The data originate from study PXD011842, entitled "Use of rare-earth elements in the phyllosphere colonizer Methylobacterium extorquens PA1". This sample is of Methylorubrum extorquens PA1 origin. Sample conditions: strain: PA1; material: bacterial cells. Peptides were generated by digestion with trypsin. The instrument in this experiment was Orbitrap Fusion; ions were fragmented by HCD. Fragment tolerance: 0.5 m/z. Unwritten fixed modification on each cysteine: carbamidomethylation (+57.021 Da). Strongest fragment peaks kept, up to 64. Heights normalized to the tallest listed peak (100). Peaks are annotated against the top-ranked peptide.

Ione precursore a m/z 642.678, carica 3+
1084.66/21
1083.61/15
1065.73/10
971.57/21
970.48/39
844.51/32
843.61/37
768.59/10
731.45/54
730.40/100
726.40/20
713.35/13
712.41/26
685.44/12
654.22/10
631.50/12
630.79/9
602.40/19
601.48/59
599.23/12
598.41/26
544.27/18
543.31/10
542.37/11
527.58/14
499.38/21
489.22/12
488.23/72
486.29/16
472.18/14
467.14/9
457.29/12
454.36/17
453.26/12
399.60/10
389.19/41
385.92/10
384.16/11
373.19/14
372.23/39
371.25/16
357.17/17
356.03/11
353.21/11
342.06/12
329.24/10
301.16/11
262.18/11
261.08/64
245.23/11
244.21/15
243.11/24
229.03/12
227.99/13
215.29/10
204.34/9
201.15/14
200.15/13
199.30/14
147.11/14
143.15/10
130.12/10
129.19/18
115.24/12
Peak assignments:
m/z 730.40: y7
m/z 488.23: y5
m/z 261.08: y3
m/z 601.48: y6
m/z 731.45: y7 isotope
m/z 389.19: y4
m/z 372.23: y4-17
m/z 970.48: b11
m/z 843.61: y8
m/z 712.41: y7-18
m/z 598.41: b7
m/z 243.11: y3-18 or a4
m/z 499.38: b6
m/z 971.57: b11 isotope
m/z 726.40: b9
m/z 602.40: y6 isotope
m/z 129.19: y1-18
m/z 371.25: y4-18
m/z 1083.61: b12
m/z 373.19: y4-17 isotope
m/z 147.11: y1
m/z 713.35: y7-18 isotope
m/z 599.23: b7 isotope
m/z 489.22: y5 isotope
m/z 542.37: b12^2
m/z 143.15: b2
m/z 204.34: y2
Putative peptide: AAGADIVGAEDLLEIVQGGK (very high, 99%)
Calculated mass: 1925.0106 Da | Matched intensity: 63% | Bond coverage: 13 of 19 | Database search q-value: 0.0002 | Protein match: Large ribosomal subunit protein uL1 (rplA, A9W8M1) | Location: 89-108 | Organism: Methylorubrum extorquens | Measured neutral mass: 1925.012 Da | Stretches of unproven order: G3-I6, G8-A9, E10-D11